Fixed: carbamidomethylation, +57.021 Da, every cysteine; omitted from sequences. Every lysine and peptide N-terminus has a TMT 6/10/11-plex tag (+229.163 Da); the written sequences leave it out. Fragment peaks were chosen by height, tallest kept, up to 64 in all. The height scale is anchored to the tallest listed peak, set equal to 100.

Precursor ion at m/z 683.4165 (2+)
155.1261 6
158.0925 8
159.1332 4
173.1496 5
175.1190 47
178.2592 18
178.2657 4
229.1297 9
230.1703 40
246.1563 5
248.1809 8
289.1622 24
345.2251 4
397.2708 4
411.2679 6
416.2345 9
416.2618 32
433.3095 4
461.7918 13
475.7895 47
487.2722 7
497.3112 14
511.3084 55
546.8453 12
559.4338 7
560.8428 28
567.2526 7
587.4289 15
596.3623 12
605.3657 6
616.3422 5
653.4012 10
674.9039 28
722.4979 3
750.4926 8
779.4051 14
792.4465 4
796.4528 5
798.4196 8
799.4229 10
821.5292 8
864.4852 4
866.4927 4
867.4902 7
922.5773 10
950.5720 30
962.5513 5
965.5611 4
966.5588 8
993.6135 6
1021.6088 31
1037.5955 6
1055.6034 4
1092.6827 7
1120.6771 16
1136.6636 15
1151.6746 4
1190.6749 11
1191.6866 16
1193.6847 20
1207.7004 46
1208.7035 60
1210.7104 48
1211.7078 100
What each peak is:
y1-NH3+: 158.0925
y1+: 175.1190
y2-NH3+: 229.1297
intact tag: 230.1703
y2+: 246.1563
y3+: 345.2251
y4+: 416.2618
b4++: 475.7895
b5++: 511.3084
a1+: 559.4338
b6++: 560.8428
b1+: 587.4289
b7++: 596.3623
y6+: 616.3422
prec-NH3++: 674.9039
a2+: 722.4979
b2+: 750.4926
y7+: 779.4051
b3+: 821.5292
a4+: 922.5773
b4+: 950.5720
a5+: 993.6135
b5+: 1021.6088
a6+: 1092.6827
b6+: 1120.6771
Match: KYAEAVAR
Posterior probability: 0.99
PTMs: only the fixed ones; Mass error: +0.2 ppm; Cleavages seen: 7 of 7; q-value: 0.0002; Precursor neutral mass: 1364.818 Da

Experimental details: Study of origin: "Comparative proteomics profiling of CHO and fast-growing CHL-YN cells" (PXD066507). Species: Cricetulus griseus. Recorded for this sample: tmt channels: CHO-K1-IgG cells, CHL-YN-IgG cells, lung tissue (triplicates); fraction: 12. The protein sample was treated with trypsin for digestion. Acquisition: HCD on Orbitrap Fusion Lumos.